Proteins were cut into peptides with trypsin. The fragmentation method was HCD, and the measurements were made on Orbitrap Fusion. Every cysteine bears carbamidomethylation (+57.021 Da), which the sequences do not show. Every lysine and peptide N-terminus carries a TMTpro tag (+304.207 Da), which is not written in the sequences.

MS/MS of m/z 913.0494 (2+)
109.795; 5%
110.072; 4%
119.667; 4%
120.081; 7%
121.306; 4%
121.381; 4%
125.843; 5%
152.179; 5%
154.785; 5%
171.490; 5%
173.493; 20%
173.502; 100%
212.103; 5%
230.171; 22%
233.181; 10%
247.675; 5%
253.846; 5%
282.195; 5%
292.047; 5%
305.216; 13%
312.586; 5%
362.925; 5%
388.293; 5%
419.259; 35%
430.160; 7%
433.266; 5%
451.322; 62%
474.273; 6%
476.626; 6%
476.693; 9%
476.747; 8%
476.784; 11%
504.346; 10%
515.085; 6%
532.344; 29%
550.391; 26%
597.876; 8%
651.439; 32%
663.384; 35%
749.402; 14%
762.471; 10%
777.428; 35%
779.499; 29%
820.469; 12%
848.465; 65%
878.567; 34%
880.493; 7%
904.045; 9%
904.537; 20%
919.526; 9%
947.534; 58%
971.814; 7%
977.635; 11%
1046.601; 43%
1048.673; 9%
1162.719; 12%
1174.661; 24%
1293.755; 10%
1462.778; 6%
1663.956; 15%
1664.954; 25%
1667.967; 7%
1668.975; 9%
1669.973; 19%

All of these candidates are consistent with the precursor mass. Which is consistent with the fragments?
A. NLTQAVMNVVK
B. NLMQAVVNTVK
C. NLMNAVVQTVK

C
Matched b and y ions stand at 5 for A, 9 for B and 17 for C.

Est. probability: 99%
Labelled peaks: 451.322 -> y1; 550.391 -> y2; 651.439 -> y3; 779.499 -> y4; 878.567 -> y5; 977.635 -> y6; 1048.673 -> y7; 1162.719 -> y8; 1293.755 -> y9; 419.259 -> b1; 532.344 -> b2; 663.384 -> b3; 777.428 -> b4; 848.465 -> b5; 947.534 -> b6; 1046.601 -> b7; 1174.661 -> b8; 762.471 -> y4-17; 504.346 -> a2; 820.469 -> a5; 904.045 -> precursor-18^2+; 904.537 -> precursor-17^2+; 305.216 -> tag ion